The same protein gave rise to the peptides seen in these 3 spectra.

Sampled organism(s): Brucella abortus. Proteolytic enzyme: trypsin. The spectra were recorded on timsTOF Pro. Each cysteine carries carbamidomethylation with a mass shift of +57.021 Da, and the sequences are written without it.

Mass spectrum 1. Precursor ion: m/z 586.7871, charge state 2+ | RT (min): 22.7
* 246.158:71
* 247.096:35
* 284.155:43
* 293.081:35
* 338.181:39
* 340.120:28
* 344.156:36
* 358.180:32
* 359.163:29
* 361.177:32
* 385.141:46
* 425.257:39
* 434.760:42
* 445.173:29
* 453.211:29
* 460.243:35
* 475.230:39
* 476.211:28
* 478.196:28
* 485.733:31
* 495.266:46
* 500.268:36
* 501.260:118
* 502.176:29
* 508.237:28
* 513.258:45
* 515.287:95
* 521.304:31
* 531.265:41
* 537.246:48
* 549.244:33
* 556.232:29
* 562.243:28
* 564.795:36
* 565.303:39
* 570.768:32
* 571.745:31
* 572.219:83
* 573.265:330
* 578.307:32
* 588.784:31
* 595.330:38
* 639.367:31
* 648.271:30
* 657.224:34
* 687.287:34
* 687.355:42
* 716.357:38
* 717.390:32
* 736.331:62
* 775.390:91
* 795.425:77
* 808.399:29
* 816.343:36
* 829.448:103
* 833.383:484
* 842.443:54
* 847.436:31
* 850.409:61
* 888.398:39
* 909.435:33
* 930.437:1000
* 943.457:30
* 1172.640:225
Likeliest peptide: ELPPYPDDAR
Match probability: 99%
Also possible: none
Fragment assignments: 246.158 (y(2)+), 476.211 (y(4)+), 573.265 (y(5)+), 736.331 (y(6)+), 833.383 (y(7)+), 930.437 (y(8)+), 344.156 (y(3)-NH3+), 556.232 (y(5)-NH3+), 513.258 (y(9)-H2O++), 358.180 (int PPY)

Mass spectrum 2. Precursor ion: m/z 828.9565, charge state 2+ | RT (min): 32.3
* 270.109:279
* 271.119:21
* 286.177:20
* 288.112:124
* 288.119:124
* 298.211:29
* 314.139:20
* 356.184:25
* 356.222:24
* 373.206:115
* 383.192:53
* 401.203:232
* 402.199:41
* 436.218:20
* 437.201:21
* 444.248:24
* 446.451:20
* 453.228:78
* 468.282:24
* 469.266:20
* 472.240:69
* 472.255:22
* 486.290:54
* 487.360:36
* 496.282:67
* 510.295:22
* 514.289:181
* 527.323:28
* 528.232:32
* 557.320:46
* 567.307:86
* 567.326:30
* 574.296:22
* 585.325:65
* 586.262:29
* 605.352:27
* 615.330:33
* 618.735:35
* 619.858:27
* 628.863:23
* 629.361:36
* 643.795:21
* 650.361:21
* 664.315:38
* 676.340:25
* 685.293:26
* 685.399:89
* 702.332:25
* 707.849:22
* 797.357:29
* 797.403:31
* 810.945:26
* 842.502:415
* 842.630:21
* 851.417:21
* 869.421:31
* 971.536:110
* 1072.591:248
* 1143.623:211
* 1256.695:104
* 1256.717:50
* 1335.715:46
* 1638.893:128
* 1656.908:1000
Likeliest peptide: ASEILATEPEEVLKK
Match probability: 99%
Also possible: none
Fragment assignments: 487.360 (y(4)+), 842.502 (y(7)+), 971.536 (y(8)+), 1072.591 (y(9)+), 1143.623 (y(10)+), 1256.717 (y(11)+), 628.863 (y(11)++), 685.399 (y(12)++), 288.119 (b(3)+), 401.203 (b(4)+), 514.289 (b(5)+), 585.325 (b(6)+), 619.858 (y(11)-H2O++), 270.109 (b(3)-H2O+), 383.192 (b(4)-H2O+), 496.282 (b(5)-H2O+), 567.307 (b(6)-H2O+), 797.403 (b(8)-H2O+), 373.206 (a(4)+), 486.290 (a(5)+), 1656.908 (precursor+), 286.177 (int LAT), 298.211 (int ILA)

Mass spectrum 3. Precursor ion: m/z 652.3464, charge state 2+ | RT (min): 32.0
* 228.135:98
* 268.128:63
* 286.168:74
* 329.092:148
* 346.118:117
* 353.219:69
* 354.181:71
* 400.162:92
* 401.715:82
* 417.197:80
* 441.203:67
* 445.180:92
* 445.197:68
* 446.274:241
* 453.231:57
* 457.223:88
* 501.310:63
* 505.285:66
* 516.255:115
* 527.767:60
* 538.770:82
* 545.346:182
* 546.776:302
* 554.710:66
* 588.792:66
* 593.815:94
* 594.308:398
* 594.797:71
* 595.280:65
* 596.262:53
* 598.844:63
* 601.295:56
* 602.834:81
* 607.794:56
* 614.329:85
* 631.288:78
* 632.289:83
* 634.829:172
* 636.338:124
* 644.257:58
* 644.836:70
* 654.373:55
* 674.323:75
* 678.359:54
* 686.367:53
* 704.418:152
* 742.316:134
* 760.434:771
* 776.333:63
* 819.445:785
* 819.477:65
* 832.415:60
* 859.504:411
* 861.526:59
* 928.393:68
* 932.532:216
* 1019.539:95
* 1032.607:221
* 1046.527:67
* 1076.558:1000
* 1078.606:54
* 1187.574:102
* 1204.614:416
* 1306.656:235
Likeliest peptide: VQGCVSQVWLK
Match probability: 99%
Also possible: none
Fragment assignments: 446.274 (y(3)+), 545.346 (y(4)+), 760.434 (y(6)+), 859.504 (y(7)+), 1019.539 (y(8)+), 1076.558 (y(9)+), 1204.614 (y(10)+), 228.135 (b(2)+), 445.180 (b(4)+), 631.288 (b(6)+), 1187.574 (y(10)-NH3+), 593.815 (y(10)-H2O++), 268.128 (b(3)-NH3+), 742.316 (b(7)-NH3+), 346.118 (int QGC)

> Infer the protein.
Fe-S metabolism associated domain-containing protein (BruAb1_0596, Q57EG0).

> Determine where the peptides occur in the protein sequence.
ELPPYPDDAR (31-40), VQGCVSQVWLK (46-56), ASEILATEPEEVLKK (94-108).

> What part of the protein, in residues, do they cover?
36 of 141 residues covered (26%).